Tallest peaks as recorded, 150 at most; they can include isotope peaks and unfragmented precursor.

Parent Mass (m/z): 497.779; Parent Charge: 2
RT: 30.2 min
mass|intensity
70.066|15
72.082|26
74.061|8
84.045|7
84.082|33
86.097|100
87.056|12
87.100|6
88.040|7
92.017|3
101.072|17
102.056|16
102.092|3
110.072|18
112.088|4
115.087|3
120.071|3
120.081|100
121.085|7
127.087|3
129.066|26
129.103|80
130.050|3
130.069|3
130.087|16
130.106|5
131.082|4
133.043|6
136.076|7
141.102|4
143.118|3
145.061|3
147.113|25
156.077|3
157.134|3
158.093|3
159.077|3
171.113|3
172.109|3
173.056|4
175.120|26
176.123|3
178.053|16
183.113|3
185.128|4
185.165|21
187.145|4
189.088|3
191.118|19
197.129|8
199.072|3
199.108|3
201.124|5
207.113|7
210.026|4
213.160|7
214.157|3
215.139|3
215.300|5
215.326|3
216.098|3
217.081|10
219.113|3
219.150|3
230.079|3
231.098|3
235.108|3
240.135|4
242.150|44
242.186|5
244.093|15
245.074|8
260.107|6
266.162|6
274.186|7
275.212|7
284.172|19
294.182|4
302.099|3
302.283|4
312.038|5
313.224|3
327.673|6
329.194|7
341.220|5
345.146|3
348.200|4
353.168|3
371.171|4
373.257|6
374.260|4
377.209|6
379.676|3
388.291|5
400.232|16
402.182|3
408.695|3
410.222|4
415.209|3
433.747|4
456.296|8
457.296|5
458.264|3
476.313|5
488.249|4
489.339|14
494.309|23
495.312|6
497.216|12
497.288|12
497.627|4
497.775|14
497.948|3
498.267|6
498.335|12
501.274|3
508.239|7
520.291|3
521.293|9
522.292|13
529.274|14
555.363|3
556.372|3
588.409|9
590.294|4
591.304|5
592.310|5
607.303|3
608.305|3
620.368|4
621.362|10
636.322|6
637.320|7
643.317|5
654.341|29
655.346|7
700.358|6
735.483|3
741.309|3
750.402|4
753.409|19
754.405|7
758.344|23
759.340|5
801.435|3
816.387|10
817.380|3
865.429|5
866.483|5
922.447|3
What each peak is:
147.113 → y1
284.172 → y2
494.309 → y4
654.341 → y5
327.673 → y5^2
753.409 → y6
377.209 → y6^2
433.747 → y7^2
129.066 → b2
242.150 → b3
341.220 → b4
129.103 → y1-H2O
130.087 → y1-NH3
266.162 → y2-H2O
637.320 → y5-NH3
101.072 → a2
214.157 → a3
313.224 → a4
70.066 → Imm-P
72.082 → Imm-V
84.082 → Imm-K-NH3
86.097 → Imm-L/I
110.072 → Imm-H
133.043 → Imm-C(cam)
87.100 → Imm-L/I 13C
130.069 → b2 13C
495.312 → y4 13C
655.346 → y5 13C
Sequence: GALVC(+57.02)PLHK
Conf.: 0.99
Alternative assignments: nothing close
Formula: C44H75N13O11S
Explained intensity: 40%
Bonds covered: 6 of 8
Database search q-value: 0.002
Protein match: Ferredoxin component (Esi_0059_0038, D8LQ48)
Termini: one end was not made by the enzyme
Order taken from the database: G1-A2, P6-L7

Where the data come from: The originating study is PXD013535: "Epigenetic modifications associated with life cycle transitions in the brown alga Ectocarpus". Sample species: Ectocarpus siliculosus. Enzymatic digestion was performed using trypsin. Instrument: Q Exactive HF-X (fragmentation by HCD).